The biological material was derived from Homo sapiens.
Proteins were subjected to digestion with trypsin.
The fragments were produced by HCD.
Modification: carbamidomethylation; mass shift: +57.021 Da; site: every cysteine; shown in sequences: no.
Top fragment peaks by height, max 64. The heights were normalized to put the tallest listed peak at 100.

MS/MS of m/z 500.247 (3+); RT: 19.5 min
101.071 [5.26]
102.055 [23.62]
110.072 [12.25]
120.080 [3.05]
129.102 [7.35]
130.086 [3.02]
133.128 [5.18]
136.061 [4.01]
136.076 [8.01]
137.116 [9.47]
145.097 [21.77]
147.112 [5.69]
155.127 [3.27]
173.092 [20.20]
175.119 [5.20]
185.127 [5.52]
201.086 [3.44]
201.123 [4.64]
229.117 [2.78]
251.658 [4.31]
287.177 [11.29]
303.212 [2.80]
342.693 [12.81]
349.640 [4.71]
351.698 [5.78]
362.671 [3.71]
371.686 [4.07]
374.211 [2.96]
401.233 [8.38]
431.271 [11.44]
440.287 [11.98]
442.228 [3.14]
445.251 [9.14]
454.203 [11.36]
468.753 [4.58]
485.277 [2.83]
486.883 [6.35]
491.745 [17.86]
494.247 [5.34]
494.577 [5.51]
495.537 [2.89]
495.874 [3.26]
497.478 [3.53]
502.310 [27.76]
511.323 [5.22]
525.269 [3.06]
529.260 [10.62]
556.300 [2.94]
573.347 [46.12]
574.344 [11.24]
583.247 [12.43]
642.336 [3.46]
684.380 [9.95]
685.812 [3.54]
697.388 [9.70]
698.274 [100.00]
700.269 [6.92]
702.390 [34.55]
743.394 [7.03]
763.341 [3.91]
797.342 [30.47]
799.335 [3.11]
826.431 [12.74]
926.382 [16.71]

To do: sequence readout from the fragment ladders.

Neutral precursor mass: 1497.719 Da, from m/z 500.247 at charge 3+.

y series, C-terminal residue first, counted from water plus a proton (19.018):
y1 147.112: +128.094 = K
y2 303.212: +156.100 = R
y3 431.271: +128.059 = Q
y4 502.310: +71.039 = A
y5 573.347: +71.037 = A
y6 702.390: +129.043 = E
The gap from the last y ion to the whole peptide (MH+) is 796.34, which corresponds to a gap (residues unknown)

b series, read from the N-terminus, beginning at a proton (1.007):
b(n) 454.203: +453.196 = a gap (residues unknown)
b(n) 583.247: +129.044 = E
b(n) 698.274: +115.027 = D
b(n) 797.342: +99.068 = V
b(n) 926.382: +129.040 = E

Together the steps give (453.196 Da)EDVEAAQRK, with each open stretch written as its mass.

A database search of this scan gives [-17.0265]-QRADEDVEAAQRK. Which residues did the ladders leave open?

[-17.0265]-QRAD accounts for the 453.196 gap (calc. 453.197).
Its calculated mass is 1497.717 Da, and the precursor gives 1497.719.

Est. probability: 99%
Fragment ions: 147.11: y1; 303.21: y2; 431.27: y3; 502.31: y4; 251.66: y4^2+; 573.35: y5; 287.18: y5^2+; 702.39: y6; 351.70: y6^2+; 401.23: y7^2+; 454.20: b4; 583.25: b5; 698.27: b6; 349.64: b6^2+; 797.34: b7; 926.38: b8; 129.10: y1-H2O; 130.09: y1-NH3; 684.38: y6-H2O; 342.69: y6-H2O^2+; 494.25: p-H2O^3+; 173.09: EA-CO internal; 201.09: EA internal; 201.12: VE-CO internal; 229.12: VE internal; 101.07: Q immonium; 102.06: E immonium; 494.58: p-H2O^3+ 13C